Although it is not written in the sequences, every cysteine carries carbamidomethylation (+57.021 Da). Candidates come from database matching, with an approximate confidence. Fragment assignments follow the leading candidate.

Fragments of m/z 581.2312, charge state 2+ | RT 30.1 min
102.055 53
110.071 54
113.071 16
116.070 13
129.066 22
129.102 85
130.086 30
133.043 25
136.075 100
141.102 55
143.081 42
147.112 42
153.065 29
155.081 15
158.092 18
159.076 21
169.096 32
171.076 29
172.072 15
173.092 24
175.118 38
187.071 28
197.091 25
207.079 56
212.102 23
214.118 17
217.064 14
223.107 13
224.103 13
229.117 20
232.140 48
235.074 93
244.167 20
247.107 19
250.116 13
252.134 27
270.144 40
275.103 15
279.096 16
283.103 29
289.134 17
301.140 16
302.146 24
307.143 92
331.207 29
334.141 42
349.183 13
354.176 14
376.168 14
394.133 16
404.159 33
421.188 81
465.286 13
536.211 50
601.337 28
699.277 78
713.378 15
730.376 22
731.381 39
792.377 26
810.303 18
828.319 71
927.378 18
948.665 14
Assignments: 147.112 = y1, 307.143 = y2, 421.188 = y3, 536.211 = y4, 699.277 = y5, 828.319 = y6, 927.378 = y7, 235.074 = b2, 334.141 = b3, 129.102 = y1-H2O, 130.086 = y1-NH3, 289.134 = y2-H2O, 404.159 = y3-NH3, 810.303 = y6-H2O, 171.076 = b2-CH4SO, 217.064 = b2-H2O, 270.144 = b3-CH4SO, 207.079 = a2, 102.055 = Imm-E, 133.043 = Imm-C(cam), 136.075 = Imm-Y
Peptide matches: {"M[+15.9949]SVEYDNCK": 0.99}
Mods: oxidation on M1
Formula: C46H72N12O19S2
Error: +0.0 ppm
Explained intensity: 52%
Bond coverage: 7 of 8
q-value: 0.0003
Observed mass: 1160.448 Da
Order not shown by the fragments: M1-S2

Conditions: This one is from Arabidopsis thaliana. Experimental condition: genotype: FER-GFP transgenic; treatment: FER-GFP pull-down. Digestion: trypsin. Setup: Q Exactive Plus, HCD.